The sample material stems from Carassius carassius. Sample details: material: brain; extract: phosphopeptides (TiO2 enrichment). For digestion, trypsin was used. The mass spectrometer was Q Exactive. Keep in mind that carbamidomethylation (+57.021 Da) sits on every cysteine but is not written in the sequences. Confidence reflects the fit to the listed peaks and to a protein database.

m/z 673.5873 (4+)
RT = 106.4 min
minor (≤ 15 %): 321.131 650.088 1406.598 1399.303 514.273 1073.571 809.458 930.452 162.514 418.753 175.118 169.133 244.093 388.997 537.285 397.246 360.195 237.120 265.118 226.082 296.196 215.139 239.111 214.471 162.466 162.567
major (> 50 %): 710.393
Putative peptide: NEDEDSPNKLYTLVTYVPVTTHR
Conf.: good
Chemical formula: C118H183N31O41; Monoisotopic mass: 2690.3188 Da; Cleavages seen: 7 of 22; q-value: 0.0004; Order taken from the database: N1-E2, D3-T12, L13-V14, T15-Y16, P18-V19, T20-H22
Assigned peaks:
| m/z | ion |
|---|---|
| 175.12 | y1 |
| 215.14 | internal-TL |
| 226.08 | b2-18 |
| 237.12 | internal-YT-28 |
| 239.11 | internal-TH |
| 244.09 | b2 |
| 265.12 | internal-YT |
| 296.20 | internal-VPV |
| 397.25 | internal-VPVT |
| 514.27 | y4 |
| 537.29 | y9(2+) |
| 710.39 | y6 |
| 809.46 | y7 |
| 1073.57 | y9 |
| 1406.60 | b12 |